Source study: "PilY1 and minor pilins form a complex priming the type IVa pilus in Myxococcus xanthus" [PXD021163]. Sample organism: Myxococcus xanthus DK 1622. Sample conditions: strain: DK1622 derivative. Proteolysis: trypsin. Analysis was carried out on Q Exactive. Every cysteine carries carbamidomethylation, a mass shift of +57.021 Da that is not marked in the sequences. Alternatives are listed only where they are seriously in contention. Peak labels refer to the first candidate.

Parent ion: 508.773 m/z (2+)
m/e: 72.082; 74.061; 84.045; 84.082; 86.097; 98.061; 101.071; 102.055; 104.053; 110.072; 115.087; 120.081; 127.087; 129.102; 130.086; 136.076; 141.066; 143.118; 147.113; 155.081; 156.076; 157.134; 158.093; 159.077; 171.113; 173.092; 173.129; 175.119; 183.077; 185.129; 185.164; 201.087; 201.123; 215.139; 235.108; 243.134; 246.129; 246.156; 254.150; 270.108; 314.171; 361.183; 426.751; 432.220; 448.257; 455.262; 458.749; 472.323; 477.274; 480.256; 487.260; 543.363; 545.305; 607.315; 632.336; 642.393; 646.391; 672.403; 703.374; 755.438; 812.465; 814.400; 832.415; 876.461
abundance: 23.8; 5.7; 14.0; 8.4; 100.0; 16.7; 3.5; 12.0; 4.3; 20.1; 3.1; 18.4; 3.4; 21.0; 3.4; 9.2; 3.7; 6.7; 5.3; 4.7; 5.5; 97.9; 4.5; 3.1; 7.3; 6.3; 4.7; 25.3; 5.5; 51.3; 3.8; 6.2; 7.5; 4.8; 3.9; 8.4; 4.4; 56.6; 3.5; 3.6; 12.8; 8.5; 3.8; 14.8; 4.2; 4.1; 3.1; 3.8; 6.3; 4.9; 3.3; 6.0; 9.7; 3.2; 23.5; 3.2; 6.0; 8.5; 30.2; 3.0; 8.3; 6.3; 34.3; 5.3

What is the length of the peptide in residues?
It contains 10 residues.

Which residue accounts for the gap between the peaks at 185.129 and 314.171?
gap=129.042; residue=glutamate (E); residue mass=129.043

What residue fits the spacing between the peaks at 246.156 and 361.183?
Taking the difference yields 115.027, in agreement with aspartate (D), residue mass 115.027.

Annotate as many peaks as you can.
175.12 (y1); 246.16 (y2); 361.18 (y3); 432.22 (y4); 545.31 (y5); 632.34 (y6); 703.37 (y7); 832.42 (y8); 185.13 (b2); 314.17 (b3); 158.09 (y1-NH3); 814.40 (y8-H2O); 157.13 (a2); 141.07 (int. AS-H2O); 159.08 (int. AS); 173.09 (int. EA-CO); 173.13 (int. SL-CO); 183.08 (int. EA-H2O); 201.09 (int. EA); 201.12 (int. SL); 215.14 (int. LE-CO); 243.13 (int. LE); 84.05 (Imm-E-H2O); 86.10 (Imm-L/I); 102.06 (Imm-E)

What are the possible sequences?
ALEASLADAR [high]

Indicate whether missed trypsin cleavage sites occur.
No missed sites.